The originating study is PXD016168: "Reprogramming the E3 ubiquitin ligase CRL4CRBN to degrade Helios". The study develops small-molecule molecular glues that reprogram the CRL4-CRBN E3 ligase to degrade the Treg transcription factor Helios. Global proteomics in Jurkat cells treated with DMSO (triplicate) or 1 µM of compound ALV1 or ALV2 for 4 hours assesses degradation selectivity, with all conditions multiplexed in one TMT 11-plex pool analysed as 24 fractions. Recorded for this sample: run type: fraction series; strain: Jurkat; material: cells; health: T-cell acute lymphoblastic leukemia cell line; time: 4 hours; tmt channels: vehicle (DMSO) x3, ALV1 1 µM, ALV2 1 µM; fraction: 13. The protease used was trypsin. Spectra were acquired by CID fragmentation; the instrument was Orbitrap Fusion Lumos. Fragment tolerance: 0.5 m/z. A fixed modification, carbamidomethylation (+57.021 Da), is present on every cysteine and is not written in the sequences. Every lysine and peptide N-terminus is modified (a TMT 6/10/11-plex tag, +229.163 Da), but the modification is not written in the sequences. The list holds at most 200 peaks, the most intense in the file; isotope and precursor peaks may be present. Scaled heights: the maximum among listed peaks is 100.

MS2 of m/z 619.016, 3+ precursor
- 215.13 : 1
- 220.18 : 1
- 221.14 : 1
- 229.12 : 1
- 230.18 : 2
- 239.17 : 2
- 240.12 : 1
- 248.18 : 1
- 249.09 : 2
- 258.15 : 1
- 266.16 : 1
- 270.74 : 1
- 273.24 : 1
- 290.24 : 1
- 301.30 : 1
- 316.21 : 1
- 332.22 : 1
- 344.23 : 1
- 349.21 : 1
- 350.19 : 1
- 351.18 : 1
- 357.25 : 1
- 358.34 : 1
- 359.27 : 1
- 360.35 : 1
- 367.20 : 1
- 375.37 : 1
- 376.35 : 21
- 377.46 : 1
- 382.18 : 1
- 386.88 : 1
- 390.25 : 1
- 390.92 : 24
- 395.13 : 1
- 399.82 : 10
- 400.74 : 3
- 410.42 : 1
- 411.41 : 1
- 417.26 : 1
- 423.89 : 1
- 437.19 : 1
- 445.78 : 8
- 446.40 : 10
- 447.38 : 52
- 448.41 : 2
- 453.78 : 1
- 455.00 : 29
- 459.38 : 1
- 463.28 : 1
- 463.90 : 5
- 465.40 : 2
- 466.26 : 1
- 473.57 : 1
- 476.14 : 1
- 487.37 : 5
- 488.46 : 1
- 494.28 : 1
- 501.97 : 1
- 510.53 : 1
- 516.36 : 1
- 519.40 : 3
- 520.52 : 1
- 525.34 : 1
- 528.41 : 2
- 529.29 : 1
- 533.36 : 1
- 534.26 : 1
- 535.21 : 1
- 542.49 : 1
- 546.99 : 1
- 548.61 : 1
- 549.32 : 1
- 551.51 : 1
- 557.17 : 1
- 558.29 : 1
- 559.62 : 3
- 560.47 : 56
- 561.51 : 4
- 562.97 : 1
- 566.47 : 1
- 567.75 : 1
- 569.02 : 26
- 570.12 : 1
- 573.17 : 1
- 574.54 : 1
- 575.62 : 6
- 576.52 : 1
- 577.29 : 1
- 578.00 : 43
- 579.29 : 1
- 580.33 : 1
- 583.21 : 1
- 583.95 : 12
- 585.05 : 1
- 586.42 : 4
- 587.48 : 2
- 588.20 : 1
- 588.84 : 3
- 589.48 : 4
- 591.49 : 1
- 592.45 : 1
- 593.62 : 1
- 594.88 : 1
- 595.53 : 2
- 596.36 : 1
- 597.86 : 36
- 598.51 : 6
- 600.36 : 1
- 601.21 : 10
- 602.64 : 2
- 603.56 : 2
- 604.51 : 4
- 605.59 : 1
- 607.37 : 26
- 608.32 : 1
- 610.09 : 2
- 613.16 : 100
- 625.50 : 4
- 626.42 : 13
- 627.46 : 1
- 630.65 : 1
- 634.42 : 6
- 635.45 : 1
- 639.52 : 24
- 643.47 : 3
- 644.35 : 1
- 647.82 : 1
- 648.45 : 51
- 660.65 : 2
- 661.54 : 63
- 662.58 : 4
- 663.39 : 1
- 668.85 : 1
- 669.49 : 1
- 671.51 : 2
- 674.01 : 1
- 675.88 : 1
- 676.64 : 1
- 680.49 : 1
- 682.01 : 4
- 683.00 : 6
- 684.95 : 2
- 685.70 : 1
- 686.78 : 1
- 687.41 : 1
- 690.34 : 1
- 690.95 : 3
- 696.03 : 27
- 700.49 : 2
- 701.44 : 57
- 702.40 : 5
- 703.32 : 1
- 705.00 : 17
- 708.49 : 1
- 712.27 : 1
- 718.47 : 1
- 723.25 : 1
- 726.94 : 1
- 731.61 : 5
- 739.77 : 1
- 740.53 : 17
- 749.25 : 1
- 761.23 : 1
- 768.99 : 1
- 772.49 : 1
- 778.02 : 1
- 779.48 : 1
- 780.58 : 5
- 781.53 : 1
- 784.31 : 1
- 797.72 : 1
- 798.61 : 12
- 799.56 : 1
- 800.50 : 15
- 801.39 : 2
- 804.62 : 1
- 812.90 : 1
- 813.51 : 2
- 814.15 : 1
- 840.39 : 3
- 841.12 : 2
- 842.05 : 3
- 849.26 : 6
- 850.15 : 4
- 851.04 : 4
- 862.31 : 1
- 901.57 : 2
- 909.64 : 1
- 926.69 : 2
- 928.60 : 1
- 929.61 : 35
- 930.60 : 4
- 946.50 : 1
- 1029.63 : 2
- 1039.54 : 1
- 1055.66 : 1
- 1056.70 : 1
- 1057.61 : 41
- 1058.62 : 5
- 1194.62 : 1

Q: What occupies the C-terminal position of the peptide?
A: It is lysine (K).

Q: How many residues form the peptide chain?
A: 13 amino acid residues.

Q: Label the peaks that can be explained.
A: y_1 376.35; y_2 447.38; y_3 560.47; y_4 661.54; y_5 798.61; y_5^2 399.82; y_6^2 463.90; y_7^2 528.41; y_8^2 578.00; y_10^2 684.95; b_3 487.37; b_4 586.42; b_5 701.44; b_6 800.50; b_7 929.61; b_8 1057.61; b_9^2 597.86; b_10^2 648.45; b_11^2 705.00; y_4-H2O 643.47; y_5-H2O 780.58; y_6-H2O^2 455.00; y_8-H2O^2 569.02; y_9-H2O^2 626.42; b_10-H2O^2 639.52; b_11-H2O^2 696.03; b_12^2 or y_11-H2O^2 740.53; p-H2O^3 613.16; y_1 isotope 377.46; y_2 isotope 448.41; b_3 isotope 488.46; y_3 isotope 561.51; b_4 isotope 587.48; y_4-H2O isotope 644.35; y_4 isotope 662.58; b_5 isotope 702.40; y_5-H2O isotope 781.53; y_5 isotope 799.56; b_6 isotope 801.39; b_7 isotope 930.60; b_8 isotope 1058.62

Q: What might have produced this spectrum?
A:
- AGEVDVEQHTLAK, almost certain, 99%

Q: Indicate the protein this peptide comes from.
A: G2/mitotic-specific cyclin-B2 (CCNB2, O95067), residues 276 to 288.

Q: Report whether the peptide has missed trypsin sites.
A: Count: 0.

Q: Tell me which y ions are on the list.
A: y1, y2, y3, y4, y5, y6, y7, y8 and y10.

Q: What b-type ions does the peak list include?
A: b3, b4, b5, b6, b7, b8, b9, b10 and b11.